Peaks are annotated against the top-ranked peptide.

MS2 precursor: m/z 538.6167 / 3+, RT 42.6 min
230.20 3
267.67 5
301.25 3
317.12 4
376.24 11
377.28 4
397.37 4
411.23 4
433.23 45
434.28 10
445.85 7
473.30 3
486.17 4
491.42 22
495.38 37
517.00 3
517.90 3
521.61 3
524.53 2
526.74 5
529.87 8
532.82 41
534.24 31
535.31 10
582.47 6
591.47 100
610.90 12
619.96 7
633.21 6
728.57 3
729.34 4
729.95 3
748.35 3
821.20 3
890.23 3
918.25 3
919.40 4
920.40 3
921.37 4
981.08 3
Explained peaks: 376.24 is y1+; 433.23 is y2+; 534.24 is y3+; 267.67 is y3++; 633.21 is y4+; 397.37 is y5++; 473.30 is b2+; 821.20 is b6+; 411.23 is b6++; 491.42 is b7++; 591.47 is b9++; 610.90 is b10-H2O++; 532.82 is precursor-H2O+++; 377.28 is y1+ 13C; 434.28 is y2+ 13C; 535.31 is y3+ 13C
Hits:
- (+229.16)-DQGSGFC(+57.02)VTGK(+229.16) 99%
PTMs: a TMT 6/10/11-plex tag on the N-terminus, carbamidomethylation on C7 and a TMT 6/10/11-plex tag on K11
Share of listed intensity explained: 71%
Bonds covered: 6 of 10

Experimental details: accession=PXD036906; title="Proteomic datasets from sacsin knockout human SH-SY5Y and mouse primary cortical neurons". The biological material was derived from Mus musculus. The protein sample was treated with trypsin for digestion. Peptide fragmentation: CID. Low-resolution MS/MS; allow 0.5 m/z on fragment masses.